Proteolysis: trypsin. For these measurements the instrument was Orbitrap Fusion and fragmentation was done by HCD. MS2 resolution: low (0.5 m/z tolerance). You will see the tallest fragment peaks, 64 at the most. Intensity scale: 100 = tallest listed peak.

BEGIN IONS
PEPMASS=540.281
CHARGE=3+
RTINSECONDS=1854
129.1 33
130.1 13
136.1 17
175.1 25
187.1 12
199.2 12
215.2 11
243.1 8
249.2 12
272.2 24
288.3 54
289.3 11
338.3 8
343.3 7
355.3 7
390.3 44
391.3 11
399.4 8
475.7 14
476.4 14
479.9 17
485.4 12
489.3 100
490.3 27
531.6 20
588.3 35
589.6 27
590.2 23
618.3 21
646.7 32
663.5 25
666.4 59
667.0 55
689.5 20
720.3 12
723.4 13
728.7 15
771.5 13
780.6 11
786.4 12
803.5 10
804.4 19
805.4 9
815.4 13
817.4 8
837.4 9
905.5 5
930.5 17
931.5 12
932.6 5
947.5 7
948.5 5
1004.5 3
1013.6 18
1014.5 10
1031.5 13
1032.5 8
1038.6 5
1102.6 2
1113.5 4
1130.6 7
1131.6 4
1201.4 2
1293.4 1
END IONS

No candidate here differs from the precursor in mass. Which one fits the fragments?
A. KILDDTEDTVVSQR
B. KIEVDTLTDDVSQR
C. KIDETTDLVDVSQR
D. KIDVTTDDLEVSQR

Choice A, KILDDTEDTVVSQR.

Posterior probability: 0.99
Peak annotations: 175.1 y1 | 390.3 y3 | 489.3 y4 | 588.3 y5 | 689.5 y6 | 804.4 y7 | 355.3 b3 | 815.4 b7 | 930.5 b8 | 1031.5 b9 | 1130.6 b10 | 786.4 y7-H2O | 338.3 b3-NH3 | 399.4 b7-H2O²⁺ | 1013.6 b9-H2O | 1113.5 b10-NH3 | 391.3 y3 iso1 | 490.3 y4 iso1 | 805.4 y7 iso1 | 931.5 b8 iso1 | 1014.5 b9-H2O iso1 | 1032.5 b9 iso1